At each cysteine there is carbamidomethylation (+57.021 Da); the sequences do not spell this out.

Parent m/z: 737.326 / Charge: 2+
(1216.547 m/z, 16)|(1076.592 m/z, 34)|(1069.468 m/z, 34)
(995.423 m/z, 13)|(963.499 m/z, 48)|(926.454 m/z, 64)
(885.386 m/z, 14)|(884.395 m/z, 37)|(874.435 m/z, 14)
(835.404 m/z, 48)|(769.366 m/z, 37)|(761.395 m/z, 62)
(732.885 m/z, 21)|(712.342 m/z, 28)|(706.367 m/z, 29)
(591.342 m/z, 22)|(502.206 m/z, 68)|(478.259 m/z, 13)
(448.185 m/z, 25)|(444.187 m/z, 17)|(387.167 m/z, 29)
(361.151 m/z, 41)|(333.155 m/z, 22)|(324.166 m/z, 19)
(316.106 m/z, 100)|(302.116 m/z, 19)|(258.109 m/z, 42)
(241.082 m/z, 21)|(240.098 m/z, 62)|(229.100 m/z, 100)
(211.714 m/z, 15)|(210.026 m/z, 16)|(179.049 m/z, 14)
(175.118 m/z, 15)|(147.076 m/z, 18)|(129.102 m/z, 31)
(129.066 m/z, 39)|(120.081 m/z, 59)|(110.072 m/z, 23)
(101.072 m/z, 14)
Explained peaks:
- 179.049: y1
- 316.106: y2
- 502.206: y4
- 712.342: y6
- 769.366: y7
- 884.395: y8
- 1069.468: y10
- 1216.547: y11
- 258.109: b2
- 995.423: y9-NH3
- 240.098: b2-H2O
- 241.082: b2-NH3
- 387.167: b3-H2O
- 444.187: b4-H2O
- 324.166: int SVH
- 333.155: int QFG
- 448.185: int FGQD
- 101.072: imm Q
- 110.072: imm H
- 120.081: imm F
ID: EQFGQDGPISVHC
ID confidence: confident
Alternative assignments: none
Calculated monoisotopic mass: 1472.6354 Da | Intensity explained: 51% | Backbone bonds with an ion: 8 of 12 | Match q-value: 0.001 | Observed mass: 1472.637 Da | Peptide ends: one end was not made by the enzyme | Order not shown by the fragments: E1-Q2, G4-Q5, P8-I9, S10-V11

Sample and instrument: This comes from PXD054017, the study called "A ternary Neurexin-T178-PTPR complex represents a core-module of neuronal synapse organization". Species listed for the study: Mus musculus and Rattus norvegicus. enzyme=trypsin.